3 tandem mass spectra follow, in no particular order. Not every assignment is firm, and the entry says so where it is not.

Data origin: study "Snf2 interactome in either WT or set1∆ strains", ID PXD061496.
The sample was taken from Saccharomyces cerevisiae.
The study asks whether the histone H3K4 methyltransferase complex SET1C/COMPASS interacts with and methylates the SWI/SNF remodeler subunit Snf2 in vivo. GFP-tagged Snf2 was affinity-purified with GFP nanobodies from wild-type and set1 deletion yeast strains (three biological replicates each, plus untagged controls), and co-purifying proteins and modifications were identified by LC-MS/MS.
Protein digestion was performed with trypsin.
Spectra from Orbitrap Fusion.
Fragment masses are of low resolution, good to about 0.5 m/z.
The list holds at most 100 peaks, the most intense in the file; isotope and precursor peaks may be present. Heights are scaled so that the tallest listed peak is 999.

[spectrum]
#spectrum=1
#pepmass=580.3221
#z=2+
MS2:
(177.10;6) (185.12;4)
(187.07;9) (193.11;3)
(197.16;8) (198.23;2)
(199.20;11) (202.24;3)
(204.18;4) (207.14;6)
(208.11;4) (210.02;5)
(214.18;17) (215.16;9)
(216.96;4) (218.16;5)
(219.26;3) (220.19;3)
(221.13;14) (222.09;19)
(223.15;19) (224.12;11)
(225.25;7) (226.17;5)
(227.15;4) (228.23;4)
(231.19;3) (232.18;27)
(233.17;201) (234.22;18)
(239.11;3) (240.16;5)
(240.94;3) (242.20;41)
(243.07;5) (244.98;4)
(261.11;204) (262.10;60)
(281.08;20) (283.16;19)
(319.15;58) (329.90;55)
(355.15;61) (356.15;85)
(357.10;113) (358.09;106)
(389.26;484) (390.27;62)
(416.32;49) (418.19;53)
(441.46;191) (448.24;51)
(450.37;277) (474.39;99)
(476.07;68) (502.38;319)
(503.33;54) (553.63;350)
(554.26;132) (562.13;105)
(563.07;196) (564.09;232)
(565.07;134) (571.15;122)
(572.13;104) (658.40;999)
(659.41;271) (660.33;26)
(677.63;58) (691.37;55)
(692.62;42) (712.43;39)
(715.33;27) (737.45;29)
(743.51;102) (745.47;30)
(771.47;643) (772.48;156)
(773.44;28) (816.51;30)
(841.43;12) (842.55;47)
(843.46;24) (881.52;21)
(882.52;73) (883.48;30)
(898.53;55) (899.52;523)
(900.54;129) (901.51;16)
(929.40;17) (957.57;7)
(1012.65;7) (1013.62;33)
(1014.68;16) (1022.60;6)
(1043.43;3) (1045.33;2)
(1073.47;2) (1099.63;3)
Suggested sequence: FLQLPIE[Carbamidomethyl]DK (45%) / FLQLPIED[Carbamidomethyl]K (30%)
Positional isomers that this scan does not fully resolve.
Matched peaks for the leading candidate:
658.40	y5
771.47	y6
899.52	y7
389.26	b3
502.38	b4
450.37	y7++
659.41	y5 M+1
261.11	b2
233.17	a2
441.46	y7-H2O++
772.48	y6 M+1
900.54	y7 M+1
571.15	p-H2O++
474.39	a4
882.52	y7-NH3
390.27	b3 M+1
898.53	b7
329.90	y5++
503.33	b4 M+1
448.24	y3
712.43	b6
1013.62	b8
883.48	y7-NH3 M+1
1014.68	b8 M+1

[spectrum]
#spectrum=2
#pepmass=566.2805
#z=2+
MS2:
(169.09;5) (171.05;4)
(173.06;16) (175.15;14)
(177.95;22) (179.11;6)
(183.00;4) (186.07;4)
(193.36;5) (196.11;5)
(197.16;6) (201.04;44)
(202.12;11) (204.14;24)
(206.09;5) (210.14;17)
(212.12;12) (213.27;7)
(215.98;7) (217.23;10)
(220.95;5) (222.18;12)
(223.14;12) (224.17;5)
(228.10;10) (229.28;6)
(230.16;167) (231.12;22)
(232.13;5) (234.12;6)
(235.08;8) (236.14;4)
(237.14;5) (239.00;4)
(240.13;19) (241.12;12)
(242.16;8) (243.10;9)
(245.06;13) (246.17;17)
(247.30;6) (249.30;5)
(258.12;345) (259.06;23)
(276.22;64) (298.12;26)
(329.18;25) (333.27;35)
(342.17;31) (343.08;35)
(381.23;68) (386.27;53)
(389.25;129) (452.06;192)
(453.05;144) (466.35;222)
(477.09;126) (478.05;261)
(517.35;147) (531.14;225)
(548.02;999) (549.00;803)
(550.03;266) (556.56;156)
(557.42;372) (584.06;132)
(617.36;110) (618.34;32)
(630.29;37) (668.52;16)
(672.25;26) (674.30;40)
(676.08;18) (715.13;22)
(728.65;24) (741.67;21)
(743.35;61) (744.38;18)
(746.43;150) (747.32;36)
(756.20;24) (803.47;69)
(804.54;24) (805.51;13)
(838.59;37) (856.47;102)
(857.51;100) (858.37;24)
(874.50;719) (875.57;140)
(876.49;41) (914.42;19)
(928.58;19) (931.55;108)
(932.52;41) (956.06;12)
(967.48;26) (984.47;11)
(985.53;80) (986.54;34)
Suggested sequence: not identified

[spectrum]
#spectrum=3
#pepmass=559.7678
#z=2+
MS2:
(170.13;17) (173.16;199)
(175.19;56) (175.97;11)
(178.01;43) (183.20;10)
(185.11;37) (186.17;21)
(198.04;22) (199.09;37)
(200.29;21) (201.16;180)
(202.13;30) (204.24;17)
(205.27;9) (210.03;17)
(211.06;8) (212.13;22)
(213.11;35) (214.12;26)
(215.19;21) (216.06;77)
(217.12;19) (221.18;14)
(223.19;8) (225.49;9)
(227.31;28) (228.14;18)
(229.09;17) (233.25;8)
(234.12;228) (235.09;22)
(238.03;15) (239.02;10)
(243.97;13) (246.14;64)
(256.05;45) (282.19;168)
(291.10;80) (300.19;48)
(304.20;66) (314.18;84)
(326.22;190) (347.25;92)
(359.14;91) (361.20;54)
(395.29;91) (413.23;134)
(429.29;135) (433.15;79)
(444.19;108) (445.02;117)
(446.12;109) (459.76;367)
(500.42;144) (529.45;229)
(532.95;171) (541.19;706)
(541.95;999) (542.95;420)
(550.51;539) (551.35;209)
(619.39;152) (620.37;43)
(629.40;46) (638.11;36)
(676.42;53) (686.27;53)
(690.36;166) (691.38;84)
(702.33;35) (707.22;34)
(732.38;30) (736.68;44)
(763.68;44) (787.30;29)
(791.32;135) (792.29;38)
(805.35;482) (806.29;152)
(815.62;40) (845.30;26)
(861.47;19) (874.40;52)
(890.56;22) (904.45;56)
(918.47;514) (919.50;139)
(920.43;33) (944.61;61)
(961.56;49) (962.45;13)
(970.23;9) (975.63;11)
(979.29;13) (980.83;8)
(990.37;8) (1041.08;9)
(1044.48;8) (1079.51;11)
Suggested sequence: SLLDAE[Carbamidomethyl]EER (70%)
Matched peaks:
550.51	p-H2O++
918.47	y7
805.35	y6
459.76	y7++
173.16	a2
201.16	b2
690.36	y5
806.29	y6 M+1
619.39	y4
500.42	b5
919.50	y7 M+1
429.29	b4
691.38	y5 M+1
314.18	b3
433.15	y3
304.20	y2
944.61	b8
175.19	y1
686.27	b6
620.37	y4 M+1